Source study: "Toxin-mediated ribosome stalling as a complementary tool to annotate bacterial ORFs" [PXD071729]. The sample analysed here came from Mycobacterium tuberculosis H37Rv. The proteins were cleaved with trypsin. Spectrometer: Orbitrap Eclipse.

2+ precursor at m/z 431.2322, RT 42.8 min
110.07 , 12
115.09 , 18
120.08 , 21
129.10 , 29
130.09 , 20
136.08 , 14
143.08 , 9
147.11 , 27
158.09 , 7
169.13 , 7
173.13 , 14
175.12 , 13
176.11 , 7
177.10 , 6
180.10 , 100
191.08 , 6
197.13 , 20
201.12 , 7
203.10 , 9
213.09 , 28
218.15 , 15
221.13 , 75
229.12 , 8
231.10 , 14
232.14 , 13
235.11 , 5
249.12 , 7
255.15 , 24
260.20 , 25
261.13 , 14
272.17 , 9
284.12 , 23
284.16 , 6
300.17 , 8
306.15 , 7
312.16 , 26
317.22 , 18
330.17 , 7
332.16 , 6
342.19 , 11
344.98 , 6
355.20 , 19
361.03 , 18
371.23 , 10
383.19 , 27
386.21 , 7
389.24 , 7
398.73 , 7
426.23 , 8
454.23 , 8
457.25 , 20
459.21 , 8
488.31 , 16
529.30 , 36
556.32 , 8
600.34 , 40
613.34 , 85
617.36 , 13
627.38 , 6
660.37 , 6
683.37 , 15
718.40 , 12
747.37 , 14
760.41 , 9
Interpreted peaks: 175.12 (y1); 272.17 (y2); 386.21 (y3); 457.25 (y4); 556.32 (y5); 613.34 (y6); 760.41 (y7); 249.12 (b2); 306.15 (b3); 158.09 (y1-NH3); 255.15 (y2-NH3); 221.13 (a2); 120.08 (imm F)
Candidates:
* TFGVANPR (99%)
Share of listed intensity explained: 27% | Backbone bonds with an ion: 7 of 7 | Taxon: Mycobacterium tuberculosis | Measured neutral mass: 860.450 Da | Order taken from the database: none
Likely interfering peptide: LM[Oxidation]APDVAK, charge 2, m/z 430.73; its peaks: 147.11 (y1); 218.15 (y2); 261.13 (b2); 317.22 (y3); 332.16 (b3); 529.30 (y5); 600.34 (y6); 747.37 (y7)